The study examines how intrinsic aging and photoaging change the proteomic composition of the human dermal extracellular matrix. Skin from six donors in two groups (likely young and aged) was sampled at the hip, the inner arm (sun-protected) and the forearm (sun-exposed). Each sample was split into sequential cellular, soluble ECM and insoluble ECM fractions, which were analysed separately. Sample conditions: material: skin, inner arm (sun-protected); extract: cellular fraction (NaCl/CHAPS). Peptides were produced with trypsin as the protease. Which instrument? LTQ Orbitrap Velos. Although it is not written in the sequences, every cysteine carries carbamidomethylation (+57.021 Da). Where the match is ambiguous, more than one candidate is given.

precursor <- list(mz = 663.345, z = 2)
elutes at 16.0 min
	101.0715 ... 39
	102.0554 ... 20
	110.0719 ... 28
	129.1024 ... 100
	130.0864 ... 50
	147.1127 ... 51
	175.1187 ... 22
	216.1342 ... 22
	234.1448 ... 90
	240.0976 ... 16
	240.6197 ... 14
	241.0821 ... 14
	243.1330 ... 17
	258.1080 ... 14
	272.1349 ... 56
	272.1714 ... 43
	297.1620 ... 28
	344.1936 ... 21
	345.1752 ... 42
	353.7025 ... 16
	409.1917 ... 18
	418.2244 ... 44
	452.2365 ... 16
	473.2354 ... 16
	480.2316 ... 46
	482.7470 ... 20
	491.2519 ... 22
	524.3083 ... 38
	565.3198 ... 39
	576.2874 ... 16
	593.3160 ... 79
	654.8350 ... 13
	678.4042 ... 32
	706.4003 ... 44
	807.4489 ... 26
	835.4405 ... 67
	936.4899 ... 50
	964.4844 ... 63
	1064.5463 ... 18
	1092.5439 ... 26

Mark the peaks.
  147.1127 y1 +K
  234.1448 y2 +S
  272.1349 b2 +RD
  409.1917 b3 +H
  480.2316 b4 +A
  593.3160 b5 +L
  297.1620 b5²⁺
  706.4003 b6 +L
  353.7025 b6²⁺
  835.4405 b7 +E
  418.2244 b7²⁺
  964.4844 b8 +E
  482.7470 b8²⁺
  1092.5439 b9 +Q
  129.1024 y1-H2O
  130.0864 y1-NH3
  216.1342 y2-H2O
  344.1936 y3-H2O
  345.1752 y3-NH3
  473.2354 y4-H2O
  576.2874 b5-NH3
  452.2365 a4
  565.3198 a5
  678.4042 a6
  807.4489 a7
  936.4899 a8
  1064.5463 a9
  654.8350 p-NH3²⁺
  240.0976 internal EQ-H2O
  243.1330 internal LE
  258.1080 internal EQ
  101.0715 imm(Q)
  102.0554 imm(E)
  110.0719 imm(H)

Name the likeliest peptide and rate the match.
1. RDHALLEEQSK 0.99

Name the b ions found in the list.
b2, b3, b4, b5, b6, b7, b8 and b9.

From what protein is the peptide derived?
Alpha-actinin-4 (ACTN4, O43707), residues 633 to 643.

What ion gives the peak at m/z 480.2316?
Identity of m/z 480.2316: b4 - the first 4 residues (RDHA), charge 1+.

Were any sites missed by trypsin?
Uncut after R1; total 1.